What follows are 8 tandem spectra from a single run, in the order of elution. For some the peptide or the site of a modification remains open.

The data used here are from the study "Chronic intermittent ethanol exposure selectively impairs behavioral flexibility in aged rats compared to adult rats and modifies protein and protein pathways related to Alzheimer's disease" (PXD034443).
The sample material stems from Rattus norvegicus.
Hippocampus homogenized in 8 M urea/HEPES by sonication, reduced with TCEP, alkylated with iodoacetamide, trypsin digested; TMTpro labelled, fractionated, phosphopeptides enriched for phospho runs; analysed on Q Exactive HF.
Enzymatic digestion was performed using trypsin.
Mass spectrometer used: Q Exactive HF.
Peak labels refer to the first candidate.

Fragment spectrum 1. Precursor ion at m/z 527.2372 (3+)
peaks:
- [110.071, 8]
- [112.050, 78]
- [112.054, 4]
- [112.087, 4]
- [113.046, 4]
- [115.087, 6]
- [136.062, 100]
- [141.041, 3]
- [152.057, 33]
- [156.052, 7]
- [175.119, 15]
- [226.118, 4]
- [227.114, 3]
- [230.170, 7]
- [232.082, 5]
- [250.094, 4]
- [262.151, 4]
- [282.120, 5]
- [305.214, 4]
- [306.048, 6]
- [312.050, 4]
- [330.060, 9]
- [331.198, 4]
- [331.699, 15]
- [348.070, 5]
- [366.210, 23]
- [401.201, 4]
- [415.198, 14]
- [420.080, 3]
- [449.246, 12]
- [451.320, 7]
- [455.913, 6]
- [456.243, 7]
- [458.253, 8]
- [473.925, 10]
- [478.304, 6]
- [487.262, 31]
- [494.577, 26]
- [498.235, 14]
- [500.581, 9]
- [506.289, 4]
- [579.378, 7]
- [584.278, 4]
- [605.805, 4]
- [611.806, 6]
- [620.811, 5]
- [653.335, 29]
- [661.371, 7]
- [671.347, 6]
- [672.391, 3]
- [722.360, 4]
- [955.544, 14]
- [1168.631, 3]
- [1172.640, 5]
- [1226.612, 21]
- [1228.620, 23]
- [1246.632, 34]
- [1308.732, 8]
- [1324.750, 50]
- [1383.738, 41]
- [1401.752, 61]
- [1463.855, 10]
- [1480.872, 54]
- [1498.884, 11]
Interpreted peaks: y1 (175.119), y2 (262.151), y4 (487.262), b3 (506.289), b4 2+ (331.699), b5 2+ (415.198), y6-H3PO4 (653.335), b5-H3PO4 2+ (366.210), b7-H3PO4 2+ (498.235), precursor-H3PO4 3+ (494.577), R-NH3 immonium (112.087), tag ion (305.214)
Proposed sequence: [+304.2071]-GGSRS[+79.9663]PS[+79.9663]PQSR
Certainty: confident
Modifications: a TMTpro tag on the N-terminus, phosphorylation on S5 and phosphorylation on S7 | Error: +1.3 ppm | Protein: Phosphatidylinositol 4,5-bisphosphate 5-phosphatase A (Inpp5j, Q9JMC1) | Organism: Rattus norvegicus

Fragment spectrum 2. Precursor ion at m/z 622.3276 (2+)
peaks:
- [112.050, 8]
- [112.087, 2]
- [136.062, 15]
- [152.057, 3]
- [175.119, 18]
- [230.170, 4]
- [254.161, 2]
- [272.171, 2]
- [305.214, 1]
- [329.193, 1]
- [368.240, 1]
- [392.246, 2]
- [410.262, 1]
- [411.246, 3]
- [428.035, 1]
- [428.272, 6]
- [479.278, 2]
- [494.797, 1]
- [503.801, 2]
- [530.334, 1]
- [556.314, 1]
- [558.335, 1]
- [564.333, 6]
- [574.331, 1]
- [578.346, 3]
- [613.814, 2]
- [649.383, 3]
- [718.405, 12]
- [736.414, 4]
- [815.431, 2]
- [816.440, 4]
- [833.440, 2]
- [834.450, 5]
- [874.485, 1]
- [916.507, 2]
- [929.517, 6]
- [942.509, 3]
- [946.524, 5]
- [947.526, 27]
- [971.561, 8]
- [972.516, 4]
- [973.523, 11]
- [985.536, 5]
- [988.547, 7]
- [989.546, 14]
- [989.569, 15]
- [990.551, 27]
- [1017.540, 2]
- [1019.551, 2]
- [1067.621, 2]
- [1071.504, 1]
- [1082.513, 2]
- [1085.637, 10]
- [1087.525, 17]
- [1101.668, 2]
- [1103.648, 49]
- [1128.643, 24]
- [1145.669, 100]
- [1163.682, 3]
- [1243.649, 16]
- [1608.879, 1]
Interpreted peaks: y1 (175.119), y3 (428.272), b1 (392.246), b2 (479.278), b3 (578.346), b4 (649.383), y3-H2O (410.262), y3-NH3 (411.246), b5-H3PO4 (718.405), b7-H3PO4 (971.561), precursor-NH3 2+ (613.814), precursor (1243.649), R-NH3 immonium (112.087), tag ion (305.214)
Proposed sequence: [+304.2071]-SSVAS[+79.9663]PRR
Certainty: probable
Modifications: a TMTpro tag on the N-terminus and phosphorylation on S5 | Error: +0.0 ppm | Protein: Microtubule-associated protein 2 (Map2, P15146) | Organism: Rattus norvegicus

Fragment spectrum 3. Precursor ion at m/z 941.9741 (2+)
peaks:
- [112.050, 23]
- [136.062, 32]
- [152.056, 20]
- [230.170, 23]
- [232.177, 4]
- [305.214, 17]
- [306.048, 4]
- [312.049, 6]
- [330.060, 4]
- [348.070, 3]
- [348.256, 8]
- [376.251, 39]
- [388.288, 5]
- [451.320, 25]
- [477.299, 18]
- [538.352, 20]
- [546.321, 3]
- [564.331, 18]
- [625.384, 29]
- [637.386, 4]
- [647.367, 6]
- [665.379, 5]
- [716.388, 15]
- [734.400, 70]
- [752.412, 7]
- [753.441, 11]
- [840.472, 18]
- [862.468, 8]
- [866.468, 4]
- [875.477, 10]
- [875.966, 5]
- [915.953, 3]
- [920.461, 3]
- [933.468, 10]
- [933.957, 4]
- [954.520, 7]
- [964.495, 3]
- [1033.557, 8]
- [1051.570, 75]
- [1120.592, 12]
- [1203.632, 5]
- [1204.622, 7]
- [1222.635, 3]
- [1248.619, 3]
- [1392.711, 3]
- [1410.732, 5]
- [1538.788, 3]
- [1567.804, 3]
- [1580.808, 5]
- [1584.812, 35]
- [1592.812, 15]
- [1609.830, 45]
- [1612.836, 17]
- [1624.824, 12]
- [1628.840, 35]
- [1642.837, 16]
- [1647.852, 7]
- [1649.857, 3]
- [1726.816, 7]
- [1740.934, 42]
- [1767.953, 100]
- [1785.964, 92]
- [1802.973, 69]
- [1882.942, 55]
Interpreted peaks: y1 (451.320), y2 (538.352), y3 (625.384), y4 (753.441), y5 (840.472), y6 (954.520), y7 (1051.570), b1 (376.251), b2 (477.299), b3 (564.331), b4 (665.379), y7-H2O (1033.557), y8-H3PO4 (1120.592), b3-H2O (546.321), b4-H2O (647.367), b5-H3PO4 (734.400), a1 (348.256), a4 (637.386), precursor-NH3 2+ (933.468), precursor (1882.942), tag ion (305.214)
Proposed sequence: [+304.2071]-ATSTS[+79.9663]PNSQSSK[+304.2071]
Certainty: confident
Modifications: a TMTpro tag on the N-terminus, phosphorylation on S5 and a TMTpro tag on K12 | Error: +0.3 ppm | Protein: Proline-rich coiled-coil 2C (Prrc2c, A0ABK0LXS5) | Organism: Rattus norvegicus

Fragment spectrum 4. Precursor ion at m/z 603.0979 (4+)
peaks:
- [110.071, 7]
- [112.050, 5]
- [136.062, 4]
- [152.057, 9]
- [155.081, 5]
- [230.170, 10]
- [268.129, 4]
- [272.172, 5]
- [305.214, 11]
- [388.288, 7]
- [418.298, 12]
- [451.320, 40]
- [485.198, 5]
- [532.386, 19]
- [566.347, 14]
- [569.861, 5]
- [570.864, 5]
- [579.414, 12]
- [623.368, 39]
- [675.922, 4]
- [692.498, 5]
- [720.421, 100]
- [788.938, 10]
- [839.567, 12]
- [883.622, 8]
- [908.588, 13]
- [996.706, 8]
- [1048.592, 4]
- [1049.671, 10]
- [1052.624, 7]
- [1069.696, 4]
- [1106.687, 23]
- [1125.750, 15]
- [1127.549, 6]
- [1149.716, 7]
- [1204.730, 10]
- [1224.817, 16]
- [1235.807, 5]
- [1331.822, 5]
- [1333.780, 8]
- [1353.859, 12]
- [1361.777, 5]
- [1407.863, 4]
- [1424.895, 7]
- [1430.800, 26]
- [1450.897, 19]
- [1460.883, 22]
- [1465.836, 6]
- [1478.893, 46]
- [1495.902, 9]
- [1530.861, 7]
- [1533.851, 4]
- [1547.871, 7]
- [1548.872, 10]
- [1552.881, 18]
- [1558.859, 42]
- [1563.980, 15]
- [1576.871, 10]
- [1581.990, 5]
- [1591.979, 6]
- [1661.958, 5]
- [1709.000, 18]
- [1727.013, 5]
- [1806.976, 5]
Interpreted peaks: y1 (451.320), y2 (566.347), y3 (623.368), y4 (720.421), y7 (1048.592), b6 (1361.777), b8 (1576.871), b8 2+ (788.938), b4-H3PO4 (1049.671), b7-H2O (1430.800), b7-H3PO4 2+ (675.922), b8-H3PO4 (1478.893), b8-H2O (1558.859), b9-H3PO4 (1591.979), a6 (1333.780), a8 (1548.872), internal-PG (155.081), tag ion (305.214)
Proposed sequence: [+304.2071]-K[+304.2071]RSS[+79.9663]TLSQLPGDK[+304.2071]
Certainty: possible
Alternative assignments: [+304.2071]-K[+304.2071]RS[+79.9663]STLSQLPGDK[+304.2071] [unlikely]; [+304.2071]-K[+304.2071]RSST[+79.9663]LSQLPGDK[+304.2071] [unlikely]
Protein: C-Jun-amino-terminal kinase-interacting protein 4 (Spag9, A0A0G2K6E8) | Organism: Rattus norvegicus

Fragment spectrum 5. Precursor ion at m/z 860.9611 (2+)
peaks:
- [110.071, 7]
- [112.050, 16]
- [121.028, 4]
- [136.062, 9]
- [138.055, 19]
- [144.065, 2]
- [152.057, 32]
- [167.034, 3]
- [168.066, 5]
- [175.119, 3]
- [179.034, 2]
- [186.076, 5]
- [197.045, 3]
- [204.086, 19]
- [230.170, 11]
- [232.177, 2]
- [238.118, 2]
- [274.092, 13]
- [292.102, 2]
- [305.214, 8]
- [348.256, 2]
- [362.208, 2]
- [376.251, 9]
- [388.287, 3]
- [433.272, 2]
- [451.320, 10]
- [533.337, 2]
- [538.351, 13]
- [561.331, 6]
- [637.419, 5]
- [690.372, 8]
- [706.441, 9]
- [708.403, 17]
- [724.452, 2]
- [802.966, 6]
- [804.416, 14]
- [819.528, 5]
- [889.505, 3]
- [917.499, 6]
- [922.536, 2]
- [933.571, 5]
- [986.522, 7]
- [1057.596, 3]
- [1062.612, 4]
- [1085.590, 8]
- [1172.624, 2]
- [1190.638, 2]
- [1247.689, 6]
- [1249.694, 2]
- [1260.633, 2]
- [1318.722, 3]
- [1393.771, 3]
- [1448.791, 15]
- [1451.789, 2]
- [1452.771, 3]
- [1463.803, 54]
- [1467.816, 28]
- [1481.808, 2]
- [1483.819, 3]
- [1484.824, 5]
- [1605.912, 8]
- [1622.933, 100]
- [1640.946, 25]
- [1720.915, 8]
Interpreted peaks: y1 (451.320), y2 (538.351), y3 (637.419), b1 (376.251), b2 (433.272), b3 (561.331), b4 (690.372), b5 (804.416), b6 (917.499), y4-H3PO4 (706.441), y5-H3PO4 (819.528), y6-H3PO4 (933.571), y7-H3PO4 (1062.612), y9-H3PO4 (1247.689), b7-H3PO4 (986.522), b8-H3PO4 (1085.590), b9-H3PO4 (1172.624), a1 (348.256), a3 (533.337), a6 (889.505), precursor (1720.915), tag ion (305.214)
Proposed sequence: [+304.2071]-AGQENIS[+79.9663]VSK[+304.2071]
Certainty: confident
Modifications: a TMTpro tag on the N-terminus, phosphorylation on S7 and a TMTpro tag on K10 | Error: +1.3 ppm | Protein: Sodium/potassium-transporting ATPase subunit alpha-2 (Atp1a2, P06686) | Organism: Rattus norvegicus

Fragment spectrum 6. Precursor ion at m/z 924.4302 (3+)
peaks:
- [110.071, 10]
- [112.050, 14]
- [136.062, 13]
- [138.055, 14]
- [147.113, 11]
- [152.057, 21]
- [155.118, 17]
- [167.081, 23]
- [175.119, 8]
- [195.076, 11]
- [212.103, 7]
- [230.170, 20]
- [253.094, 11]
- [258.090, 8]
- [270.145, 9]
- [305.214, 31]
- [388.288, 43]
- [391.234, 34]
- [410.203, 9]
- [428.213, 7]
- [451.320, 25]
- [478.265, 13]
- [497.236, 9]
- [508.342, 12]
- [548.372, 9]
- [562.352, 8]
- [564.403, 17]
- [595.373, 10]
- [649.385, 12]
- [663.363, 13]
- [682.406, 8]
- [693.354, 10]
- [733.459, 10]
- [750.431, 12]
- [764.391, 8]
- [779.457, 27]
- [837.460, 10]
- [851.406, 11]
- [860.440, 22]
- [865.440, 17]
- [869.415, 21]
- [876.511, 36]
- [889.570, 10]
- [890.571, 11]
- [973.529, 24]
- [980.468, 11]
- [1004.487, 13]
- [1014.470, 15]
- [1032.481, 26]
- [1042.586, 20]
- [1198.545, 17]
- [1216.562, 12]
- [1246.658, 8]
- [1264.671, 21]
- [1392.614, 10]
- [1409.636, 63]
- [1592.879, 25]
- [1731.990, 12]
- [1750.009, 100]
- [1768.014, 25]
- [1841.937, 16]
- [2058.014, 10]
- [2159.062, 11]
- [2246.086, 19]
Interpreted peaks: y1 (451.320), y2 (508.342), y3 (595.373), y4 (682.406), y5 (779.457), y6 (876.511), b6 (869.415), b7 (1032.481), b9 (1216.562), y8-H3PO4 (1042.586), b6-H2O (851.406), b7-H2O (1014.470), b9-H2O (1198.545), a7 (1004.487), tag ion (305.214)
Proposed sequence: [+304.2071]-STDSSSYPSPC[+57.0215]ASPS[+79.9663]PPSSGK[+304.2071]
Certainty: likely
Alternative assignments: [+304.2071]-STDSSSYPSPC[+57.0215]AS[+79.9663]PSPPSSGK[+304.2071] [unlikely]
Protein: 3'-5' RNA helicase YTHDC2 (Ythdc2, A0A8I5ZKH1) | Organism: Rattus norvegicus

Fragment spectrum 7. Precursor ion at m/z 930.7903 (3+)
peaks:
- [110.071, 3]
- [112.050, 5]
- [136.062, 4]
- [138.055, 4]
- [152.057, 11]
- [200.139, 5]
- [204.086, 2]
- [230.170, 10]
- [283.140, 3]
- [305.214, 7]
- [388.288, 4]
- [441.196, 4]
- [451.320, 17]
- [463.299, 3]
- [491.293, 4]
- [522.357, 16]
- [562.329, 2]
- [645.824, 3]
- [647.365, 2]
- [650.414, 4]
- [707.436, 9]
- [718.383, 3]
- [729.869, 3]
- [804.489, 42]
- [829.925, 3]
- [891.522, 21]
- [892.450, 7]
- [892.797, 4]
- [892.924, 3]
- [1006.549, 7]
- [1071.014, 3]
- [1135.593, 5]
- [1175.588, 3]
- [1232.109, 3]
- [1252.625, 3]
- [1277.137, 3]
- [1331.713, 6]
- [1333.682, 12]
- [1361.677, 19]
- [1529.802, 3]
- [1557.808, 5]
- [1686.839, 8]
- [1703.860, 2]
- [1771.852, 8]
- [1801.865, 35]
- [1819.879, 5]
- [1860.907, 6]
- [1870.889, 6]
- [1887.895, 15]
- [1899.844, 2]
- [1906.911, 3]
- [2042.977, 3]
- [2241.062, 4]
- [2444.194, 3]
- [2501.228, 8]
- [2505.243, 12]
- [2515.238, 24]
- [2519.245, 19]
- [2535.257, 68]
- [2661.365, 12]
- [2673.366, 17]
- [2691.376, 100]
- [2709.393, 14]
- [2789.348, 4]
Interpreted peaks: y1 (451.320), y2 (522.357), y3 (650.414), y4 (707.436), y5 (804.489), y6 (891.522), y7 (1006.549), y8 (1135.593), y10 (1331.713), b1 (491.293), b2 (562.329), b14 (1899.844), b4-H3PO4 (718.383), b9-H3PO4 2+ (645.824), b10-H3PO4 (1361.677), b11-H3PO4 2+ (729.869), b12-H3PO4 (1557.808), b13-H3PO4 (1686.839), b14-H3PO4 (1801.865), b17-H3PO4 (2042.977), a1 (463.299), internal-PGQ (283.140), internal-PVED (441.196), tag ion (305.214)
Proposed sequence: [+304.2071]-WASS[+79.9663]REETGAPVEDSPGQAK[+304.2071]
Certainty: possible
Alternative assignments: [+304.2071]-WAS[+79.9663]SREETGAPVEDSPGQAK[+304.2071] [possible]; [+304.2071]-WASSREET[+79.9663]GAPVEDSPGQAK[+304.2071] [unlikely]
Protein: Secretogranin-1 (Chgb, O35314) | Organism: Rattus norvegicus

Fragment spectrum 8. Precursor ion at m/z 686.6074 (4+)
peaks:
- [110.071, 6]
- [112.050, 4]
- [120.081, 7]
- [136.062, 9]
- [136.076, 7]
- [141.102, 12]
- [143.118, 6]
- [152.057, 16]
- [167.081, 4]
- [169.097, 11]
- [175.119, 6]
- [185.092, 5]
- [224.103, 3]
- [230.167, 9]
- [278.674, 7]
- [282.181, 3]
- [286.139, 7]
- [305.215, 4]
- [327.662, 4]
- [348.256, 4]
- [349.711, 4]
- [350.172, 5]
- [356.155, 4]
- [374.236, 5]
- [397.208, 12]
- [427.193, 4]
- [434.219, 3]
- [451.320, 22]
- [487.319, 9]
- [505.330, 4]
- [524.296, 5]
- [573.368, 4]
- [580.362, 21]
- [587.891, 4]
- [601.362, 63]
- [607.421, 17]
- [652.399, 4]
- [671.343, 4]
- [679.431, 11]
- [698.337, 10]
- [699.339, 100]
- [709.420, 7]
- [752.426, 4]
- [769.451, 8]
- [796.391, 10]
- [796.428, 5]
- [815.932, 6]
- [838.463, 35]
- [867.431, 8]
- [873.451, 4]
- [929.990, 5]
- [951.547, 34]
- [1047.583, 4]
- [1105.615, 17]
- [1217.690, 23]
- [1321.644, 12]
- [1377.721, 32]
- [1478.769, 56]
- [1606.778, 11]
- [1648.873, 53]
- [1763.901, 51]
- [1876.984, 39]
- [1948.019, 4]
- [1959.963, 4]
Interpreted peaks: y1 (175.119), y2 (607.421), y6 (1047.583), y6 2+ (524.296), y8 (1217.690), y9 (1377.721), y10 (1478.769), y11 2+ (796.428), y12 (1648.873), y13 (1763.901), y14 (1876.984), y15 (1948.019), b3 (699.339), b4 (796.391), b5 (867.431), y12-H2O 2+ (815.932), y13-H2O 2+ (873.451), y14-H2O 2+ (929.990), b2-H3PO4 (487.319), b3-H3PO4 (601.362), b5-H3PO4 (769.451), a3 (671.343), internal-PA-CO (141.102), internal-PA (169.097), internal-PAL (282.181), internal-LDG (286.139), internal-PALD (397.208), H immonium (110.071), tag ion (305.215)
Proposed sequence: [+304.2071]-S[+79.9663]LNPALDGLTC[+57.0215]GLTSHDK[+304.2071]R
Certainty: confident
Modifications: a TMTpro tag on the N-terminus, phosphorylation on S1, carbamidomethylation on C11 and a TMTpro tag on K18 | Error: -0.6 ppm | Protein: WD repeat domain 47 (Wdr47, G3V9M3) | Organism: Rattus norvegicus